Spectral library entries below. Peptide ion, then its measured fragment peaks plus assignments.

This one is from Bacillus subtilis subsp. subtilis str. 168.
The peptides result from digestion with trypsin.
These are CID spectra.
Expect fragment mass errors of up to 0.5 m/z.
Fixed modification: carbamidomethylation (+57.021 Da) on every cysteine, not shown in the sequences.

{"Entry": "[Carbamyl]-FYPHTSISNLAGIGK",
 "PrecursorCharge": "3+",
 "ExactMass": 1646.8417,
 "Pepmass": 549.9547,
 "mz": [729.38, 647.87, 535.64, 716.53, 541.04, 884.44, 528.01, 445.24, 532.21, 528.84, 720.83, 643.15, 602.30, 535.00, 529.93, 533.30, 562.31, 710.05, 723.37, 519.31, 724.93, 883.55, 639.11, 506.21, 596.27, 497.48, 541.86, 374.28, 536.84, 498.78, 503.26, 354.18, 464.01, 531.22, 1090.66, 215.08, 522.59, 538.82, 369.10, 759.44, 665.49, 507.27, 520.25, 499.83, 510.30, 675.46, 191.00, 594.28, 637.94, 516.49, 525.56, 572.45, 538.06, 505.42, 484.49, 684.37, 599.29, 336.80, 715.33, 436.46, 514.01, 510.97, 217.07, 580.78],
 "intensity": [100, 83, 58, 58, 48, 43, 36, 33, 26, 25, 23, 22, 21, 18, 18, 17, 17, 17, 16, 16, 15, 15, 14, 14, 13, 13, 13, 12, 12, 10, 10, 10, 10, 10, 9, 9, 9, 9, 9, 9, 8, 8, 8, 8, 8, 7, 7, 7, 7, 7, 7, 7, 7, 7, 7, 7, 6, 6, 6, 6, 6, 6, 6, 6],
 "ann": ["y(14)^2", "y(13)^2", "", "", "", "", "", "y(5)", "", "", "", "", "b(10)^2", "", "", "", "", "", "", "", "", "", "", "", "", "", "", "y(4)", "", "", "", "b(2)", "", "y(11)^2", "b(9)", "", "", "", "", "y(8)", "", "", "", "", "", "", "b(1)", "", "b(11)^2", "", "", "", "", "", "", "", "y(12)^2", "y(7)^2", "", "", "", "", "", ""]}
Estimated confidence: probable

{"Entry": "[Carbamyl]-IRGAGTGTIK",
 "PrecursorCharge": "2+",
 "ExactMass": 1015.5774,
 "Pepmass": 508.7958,
 "mz": [487.36, 499.90, 870.46, 757.41, 478.07, 491.01, 449.22, 478.95, 871.51, 758.39, 704.43, 488.40, 500.74, 739.31, 842.48, 465.41, 412.80, 826.45, 656.33, 827.63, 356.31, 714.48, 496.69, 843.47, 423.01, 260.24, 852.52, 853.59, 490.11, 441.28, 469.70, 482.39, 491.82, 418.30, 726.38, 740.39, 421.92, 370.32, 623.49, 472.91, 498.37, 472.08, 771.45, 599.02, 361.20, 313.23, 888.61, 627.18, 493.66, 430.96, 658.44, 713.48, 379.21, 466.36, 147.10, 480.04, 480.98, 458.28, 319.64, 869.46, 741.55, 494.43, 348.30, 242.18],
 "intensity": [100, 98, 24, 20, 15, 13, 10, 8, 8, 7, 7, 7, 7, 7, 6, 5, 5, 4, 4, 4, 4, 4, 4, 4, 3, 3, 3, 3, 3, 3, 3, 3, 3, 3, 3, 3, 3, 2, 2, 2, 2, 2, 2, 2, 2, 2, 2, 2, 2, 2, 2, 2, 2, 2, 2, 2, 2, 2, 1, 1, 1, 1, 1, 1],
 "ann": ["", "parent-H2O^2", "b(9)", "b(8)", "", "", "", "", "b(9) 13C", "b(8) 13C", "y(8)", "", "", "b(8)-H2O", "", "", "", "", "b(7)", "", "", "", "", "", "", "y(2)", "b(9)-H2O", "", "", "b(4)", "", "", "", "y(4)", "", "", "", "b(3)", "", "", "b(5)", "", "", "", "y(3)", "b(2)", "", "", "", "", "", "", "", "", "y(1)", "", "", "", "", "", "", "", "", ""]}
Estimated confidence: probable